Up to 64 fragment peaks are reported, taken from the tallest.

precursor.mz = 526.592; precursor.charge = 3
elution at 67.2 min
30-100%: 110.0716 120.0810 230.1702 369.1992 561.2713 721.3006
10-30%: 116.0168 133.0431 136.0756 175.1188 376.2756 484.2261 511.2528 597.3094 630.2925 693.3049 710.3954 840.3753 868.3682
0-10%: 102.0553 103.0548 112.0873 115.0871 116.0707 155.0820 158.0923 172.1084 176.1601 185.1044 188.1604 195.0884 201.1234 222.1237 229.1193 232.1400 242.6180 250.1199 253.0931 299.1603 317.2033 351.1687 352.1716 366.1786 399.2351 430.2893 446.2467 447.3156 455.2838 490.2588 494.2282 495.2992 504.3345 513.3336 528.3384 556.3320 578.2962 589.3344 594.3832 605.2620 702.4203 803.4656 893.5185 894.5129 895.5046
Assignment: (tmt)-SEDC(cam)FILDHGR - 0.99
Modifications: a TMT 6/10/11-plex tag on the N-terminus and carbamidomethylation on C4
Calculated mass: 1576.7507 Da
Cleavages seen: 10 of 10
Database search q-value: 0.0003
From protein: Gelsolin (GSN, A0A8I3P0N3)
Position in protein: 417-427
Observed mass: 1576.754 Da
Stretches of unproven order: none
Ion assignments: 102.0553 [imm(E)], 110.0716 [imm(H)], 112.0873 [imm(R-NH3)], 120.0810 [imm(F)], 133.0431 [imm(C(cam))], 158.0923 [y1-NH3], 175.1188 [y1], 185.1044 [y3++], 195.0884 [HG internal], 201.1234 [LD-CO internal], 229.1193 [LD internal], 230.1702 [intact tag], 232.1400 [y2], 242.6180 [y4++], 253.0931 [DH internal], 299.1603 [y5++], 317.2033 [b1], 352.1716 [y3-NH3], 366.1786 [LDH internal], 369.1992 [y3], 446.2467 [b2], 484.2261 [y4], 561.2713 [b3], 597.3094 [y5], 693.3049 [a4], 710.3954 [y6], 721.3006 [b4], 840.3753 [a5], 868.3682 [b5]

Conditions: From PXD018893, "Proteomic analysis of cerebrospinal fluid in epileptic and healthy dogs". The biological material was derived from Canis lupus familiaris. Recorded for this sample: material: cerebrospinal fluid. Enzymatic digestion was performed using trypsin. MS instrument: Q Exactive Plus.